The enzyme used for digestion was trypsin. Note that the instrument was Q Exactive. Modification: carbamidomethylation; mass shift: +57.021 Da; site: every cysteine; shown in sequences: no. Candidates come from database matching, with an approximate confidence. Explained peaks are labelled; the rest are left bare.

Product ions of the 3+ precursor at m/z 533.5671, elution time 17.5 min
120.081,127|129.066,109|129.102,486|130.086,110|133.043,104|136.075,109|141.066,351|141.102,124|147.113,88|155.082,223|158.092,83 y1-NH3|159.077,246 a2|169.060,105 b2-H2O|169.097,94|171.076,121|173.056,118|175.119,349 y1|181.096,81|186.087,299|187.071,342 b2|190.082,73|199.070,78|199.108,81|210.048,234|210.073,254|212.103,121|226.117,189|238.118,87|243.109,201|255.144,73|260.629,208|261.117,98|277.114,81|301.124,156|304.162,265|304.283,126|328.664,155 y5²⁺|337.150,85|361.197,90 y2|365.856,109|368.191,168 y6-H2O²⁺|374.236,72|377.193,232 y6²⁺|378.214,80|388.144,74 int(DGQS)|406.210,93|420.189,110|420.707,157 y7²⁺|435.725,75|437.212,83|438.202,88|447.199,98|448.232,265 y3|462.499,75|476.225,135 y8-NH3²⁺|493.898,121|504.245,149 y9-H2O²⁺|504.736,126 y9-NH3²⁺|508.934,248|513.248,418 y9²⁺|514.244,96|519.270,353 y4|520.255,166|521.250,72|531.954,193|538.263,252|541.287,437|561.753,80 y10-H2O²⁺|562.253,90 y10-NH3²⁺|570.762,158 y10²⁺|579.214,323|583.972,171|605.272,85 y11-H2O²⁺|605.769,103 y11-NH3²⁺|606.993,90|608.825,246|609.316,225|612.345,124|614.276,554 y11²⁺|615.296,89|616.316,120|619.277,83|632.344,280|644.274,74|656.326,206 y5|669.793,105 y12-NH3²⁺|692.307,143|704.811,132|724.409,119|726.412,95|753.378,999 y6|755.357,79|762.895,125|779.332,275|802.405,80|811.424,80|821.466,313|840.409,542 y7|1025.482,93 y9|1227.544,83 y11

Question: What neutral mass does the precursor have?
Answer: Using (m/z − 1.00728) × 3, the mass is 1597.679 Da.

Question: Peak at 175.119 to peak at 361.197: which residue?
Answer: The residue matching the gap of 186.078 is tryptophan (W), residue mass 186.079.

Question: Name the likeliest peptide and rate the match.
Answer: ADGQSDGQSPHASWR
Confidence in the match: 0.99